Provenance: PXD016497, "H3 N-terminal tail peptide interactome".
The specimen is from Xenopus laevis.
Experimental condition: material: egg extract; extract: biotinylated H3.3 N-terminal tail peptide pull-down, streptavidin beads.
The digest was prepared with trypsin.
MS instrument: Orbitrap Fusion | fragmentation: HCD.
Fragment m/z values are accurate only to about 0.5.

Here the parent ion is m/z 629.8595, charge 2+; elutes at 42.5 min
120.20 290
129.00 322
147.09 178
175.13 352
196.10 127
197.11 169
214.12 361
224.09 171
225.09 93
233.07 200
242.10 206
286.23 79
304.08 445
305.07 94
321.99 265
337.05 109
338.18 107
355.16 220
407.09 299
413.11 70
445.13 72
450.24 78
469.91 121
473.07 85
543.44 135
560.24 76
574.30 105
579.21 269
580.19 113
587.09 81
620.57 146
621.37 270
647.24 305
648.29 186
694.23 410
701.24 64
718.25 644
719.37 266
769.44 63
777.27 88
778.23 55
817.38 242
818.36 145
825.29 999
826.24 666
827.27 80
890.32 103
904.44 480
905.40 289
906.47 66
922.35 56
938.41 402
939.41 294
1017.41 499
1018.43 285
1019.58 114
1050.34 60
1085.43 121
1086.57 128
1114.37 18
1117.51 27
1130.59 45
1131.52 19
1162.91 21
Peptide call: QLLSVASSGLQR
Probability correct: 99%
Chemical formula: C53H95N17O18
Monoisotopic mass: 1257.7041 Da
Matched intensity: 53%
Backbone bonds with an ion: 8 of 11
Measured neutral mass: 1257.704 Da
Stretches of unproven order: S8-Q11
Fragment matches: y1 = 175.13, y5 = 560.24, y6 = 647.24, y7 = 718.25, y8 = 817.38, y9 = 904.44, y10 = 1017.41, y11 = 1130.59, b2 = 242.10, b3 = 355.16, y2-NH3 = 286.23, y7-NH3 = 701.24, b2-H2O = 224.09, b8-NH3 = 769.44, b9-H2O = 825.29, b10-H2O = 938.41, a2 = 214.12, y7 isotope = 719.37, y8 isotope = 818.36, b9-H2O isotope = 826.24, y9 isotope = 905.40, y10 isotope = 1018.43, y11 isotope = 1131.52